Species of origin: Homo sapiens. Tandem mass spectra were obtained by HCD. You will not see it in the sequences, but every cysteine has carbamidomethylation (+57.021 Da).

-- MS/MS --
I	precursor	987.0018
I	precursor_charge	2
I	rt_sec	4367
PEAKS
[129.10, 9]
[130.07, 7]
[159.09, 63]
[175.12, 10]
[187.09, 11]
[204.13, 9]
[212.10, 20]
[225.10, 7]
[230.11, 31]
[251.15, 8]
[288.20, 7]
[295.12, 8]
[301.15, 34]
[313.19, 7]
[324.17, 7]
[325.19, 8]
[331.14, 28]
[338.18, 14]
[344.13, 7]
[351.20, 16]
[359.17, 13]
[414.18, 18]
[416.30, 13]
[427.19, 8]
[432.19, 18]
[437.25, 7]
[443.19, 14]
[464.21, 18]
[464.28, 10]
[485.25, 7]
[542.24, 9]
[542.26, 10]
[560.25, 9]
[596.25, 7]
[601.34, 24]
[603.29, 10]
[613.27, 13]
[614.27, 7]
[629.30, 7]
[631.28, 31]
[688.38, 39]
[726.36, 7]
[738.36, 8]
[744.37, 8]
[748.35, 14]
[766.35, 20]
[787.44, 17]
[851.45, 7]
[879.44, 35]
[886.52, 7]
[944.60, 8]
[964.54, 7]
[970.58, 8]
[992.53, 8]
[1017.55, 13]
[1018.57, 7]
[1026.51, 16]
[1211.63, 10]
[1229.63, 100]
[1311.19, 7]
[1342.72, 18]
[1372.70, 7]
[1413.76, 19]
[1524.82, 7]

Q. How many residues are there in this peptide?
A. 18 amino acid residues.

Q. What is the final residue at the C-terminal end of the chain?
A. That is lysine (K).

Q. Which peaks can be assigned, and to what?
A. 204.13 y2; 351.20 y3; 464.28 y4; 601.34 y5; 688.38 y6; 787.44 y7; 1017.55 y9; 1229.63 y11; 1342.72 y12; 1413.76 y13; 331.14 b3; 432.19 b4; 560.25 b5; 631.28 b6; 129.10 y1-18; 1211.63 y11-18; 414.18 b4-18; 542.24 b5-18; 613.27 b6-18; 726.36 b7-18; 603.29 a6; 212.10 int. TQ-18; 225.10 int. SH; 230.11 int. TQ; 251.15 int. HL; 301.15 int. TQA; 313.19 int. QAL; 324.17 int. VSH; 338.18 int. SHL; 344.13 int. PDM; 437.25 int. VSHL; 443.19 int. PDMV; 485.25 int. SHLF; 542.26 int. PDMVV; 629.30 int. PDMVVS; 159.09 W immonium

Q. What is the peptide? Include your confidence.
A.
* SGWTQALPDMVVSHLFGK, very high

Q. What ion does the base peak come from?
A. m/z 1229.63 is due to y11, that is, the last 11 residues (PDMVVSHLFGK), charge 1+.